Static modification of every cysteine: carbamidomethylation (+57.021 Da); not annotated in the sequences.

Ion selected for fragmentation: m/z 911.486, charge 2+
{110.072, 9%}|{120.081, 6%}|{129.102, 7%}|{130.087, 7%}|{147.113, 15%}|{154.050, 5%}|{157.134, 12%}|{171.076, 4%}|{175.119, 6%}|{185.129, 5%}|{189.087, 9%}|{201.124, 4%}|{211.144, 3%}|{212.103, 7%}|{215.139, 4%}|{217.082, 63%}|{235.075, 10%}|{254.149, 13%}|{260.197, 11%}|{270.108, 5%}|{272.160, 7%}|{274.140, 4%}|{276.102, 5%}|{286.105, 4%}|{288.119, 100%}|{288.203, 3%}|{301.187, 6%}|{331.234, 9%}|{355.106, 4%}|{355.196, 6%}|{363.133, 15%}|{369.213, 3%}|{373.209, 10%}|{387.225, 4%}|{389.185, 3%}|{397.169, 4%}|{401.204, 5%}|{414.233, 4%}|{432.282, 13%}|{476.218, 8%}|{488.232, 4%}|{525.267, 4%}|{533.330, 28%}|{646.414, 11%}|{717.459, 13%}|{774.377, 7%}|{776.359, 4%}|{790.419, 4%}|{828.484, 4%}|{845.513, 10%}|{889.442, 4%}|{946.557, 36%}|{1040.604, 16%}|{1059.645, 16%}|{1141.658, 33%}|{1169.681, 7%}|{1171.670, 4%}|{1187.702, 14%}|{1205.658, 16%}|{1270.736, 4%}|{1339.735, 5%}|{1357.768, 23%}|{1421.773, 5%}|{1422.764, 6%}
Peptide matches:
#1 SEAISM(+15.99)QLTQAITTAIK, almost certain
Modifications: oxidation on M6
Elemental formula: C77H136N20O28S
Calculated monoisotopic mass: 1820.9554 Da
Protein: Putative exosome complex component RRP41 (LOC118279205, A0A2H1VYM7)
Residues: 102-118
Organism: Spodoptera frugiperda
Neutral mass: 1820.957 Da
Residues the ladder does not order: S1-E2, Q10-A11
Annotated peaks: 147.113 [y1] | 260.197 [y2] | 331.234 [y3] | 432.282 [y4] | 533.330 [y5] | 646.414 [y6] | 845.513 [y8] | 946.557 [y9] | 1059.645 [y10] | 1187.702 [y11] | 1421.773 [y13] | 217.082 [b2] | 288.119 [b3] | 401.204 [b4] | 488.232 [b5] | 129.102 [y1-18] | 130.087 [y1-17] | 828.484 [y8-17] | 1169.681 [y11-18] | 1270.736 [y12-64] | 1357.768 [y13-64] | 270.108 [b3-18] | 189.087 [a2] | 373.209 [a4] | 157.134 [AI-28 internal] | 185.129 [AI internal] | 201.124 [IS internal] | 215.139 [LT internal] | 235.075 [SM(+15.99) internal] | 254.149 [AIS-18 internal] | 272.160 [AIS internal] | 274.140 [TTA internal] | 276.102 [M(+15.99)Q internal] | 363.133 [SM(+15.99)Q internal] | 387.225 [AITT internal] | 389.185 [M(+15.99)QL internal] | 414.233 [LTQA internal] | 476.218 [ISM(+15.99)Q internal] | 1422.764 [y13 iso1]

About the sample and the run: Species listed for the study: Spodoptera frugiperda and Trichoplusia ni. Recorded for this sample: strain: Sf21; material: cells; extract: tryptic peptides, high pH reversed-phase prefractionated; method: MaxQuant Andromeda peak list, HCD FTMS. Digested with trypsin. Charge deconvolution was applied to those fragments whose charge was readable.